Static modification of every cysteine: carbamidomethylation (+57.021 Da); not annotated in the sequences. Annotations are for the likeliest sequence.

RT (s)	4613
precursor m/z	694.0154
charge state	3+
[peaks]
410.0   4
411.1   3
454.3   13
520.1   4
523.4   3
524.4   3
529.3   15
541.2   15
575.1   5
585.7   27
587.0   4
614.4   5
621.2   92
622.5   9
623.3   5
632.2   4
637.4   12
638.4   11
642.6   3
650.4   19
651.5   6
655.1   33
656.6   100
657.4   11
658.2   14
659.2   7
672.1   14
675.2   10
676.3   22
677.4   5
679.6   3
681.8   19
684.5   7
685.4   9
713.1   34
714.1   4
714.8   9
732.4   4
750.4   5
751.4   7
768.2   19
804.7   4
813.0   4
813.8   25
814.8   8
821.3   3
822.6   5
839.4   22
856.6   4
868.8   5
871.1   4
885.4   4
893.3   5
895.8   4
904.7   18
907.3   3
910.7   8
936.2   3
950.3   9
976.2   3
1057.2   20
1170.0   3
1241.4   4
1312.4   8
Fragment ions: 454.3 -> y3; 541.2 -> y4; 655.1 -> y5; 768.2 -> y6; 839.4 -> y7; 1057.2 -> b10; 529.3 -> b10^2+; 585.7 -> b11^2+; 1241.4 -> b12; 621.2 -> b12^2+; 656.6 -> b13^2+; 713.1 -> b14^2+; 813.8 -> b16^2+; 950.3 -> b18^2+; 750.4 -> y6-H2O; 751.4 -> y6-NH3; 821.3 -> y7-H2O
Proposed sequence: APGQLECETAIAALNSCLR[+6.0201]
Match confidence: 90%
Precursor mass error: +2.8 ppm
Matched intensity: 57%
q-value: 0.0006
Taxon: Mus musculus
Precursor neutral mass: 2079.024 Da

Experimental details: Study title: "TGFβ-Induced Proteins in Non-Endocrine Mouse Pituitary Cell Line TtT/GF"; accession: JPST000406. Organism of origin: Mus musculus. Digestion of the proteins employed trypsin. Instrument for these spectra: LTQ Orbitrap. MS2 resolution: low (0.5 m/z tolerance).